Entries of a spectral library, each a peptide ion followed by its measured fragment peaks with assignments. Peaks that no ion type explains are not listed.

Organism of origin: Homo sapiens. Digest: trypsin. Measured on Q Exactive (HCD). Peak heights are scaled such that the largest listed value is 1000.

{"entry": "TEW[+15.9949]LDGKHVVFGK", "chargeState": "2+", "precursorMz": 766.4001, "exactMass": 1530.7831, "mass_to_charge": [203.103, 204.135, 231.097, 351.203, 433.172, 450.270, 642.849, 651.356, 686.396, 757.402, 757.900, 871.517, 965.452, 986.545, 1082.537, 1099.628, 1181.595, 1301.697, 1328.659], "abundance": [344, 529, 248, 1000, 416, 451, 304, 886, 264, 362, 426, 664, 558, 840, 259, 675, 554, 258, 271], "ann": ["a2", "y2", "b2", "y3", "b3", "y4", "y11-NH3(2+)", "y11(2+)", "y6", "prec-H2O(2+)", "prec-H2O(2+) iso1", "y8", "b8-H2O", "y9", "b9", "y10", "b10", "y11", "b11"]}
Reliability: 0.90

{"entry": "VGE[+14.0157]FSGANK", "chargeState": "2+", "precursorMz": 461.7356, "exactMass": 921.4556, "mass_to_charge": [201.087, 244.130, 261.157, 300.156, 332.194, 374.685, 389.215, 476.247, 623.316, 766.371, 823.396], "abundance": [65, 63, 121, 132, 57, 169, 207, 446, 568, 214, 1000], "ann": ["int(GE[+14.0157])", "y2-NH3", "y2", "b3", "y3", "y7-H2O(2+)", "y4", "y5", "y6", "y7", "y8"]}
Reliability: 0.90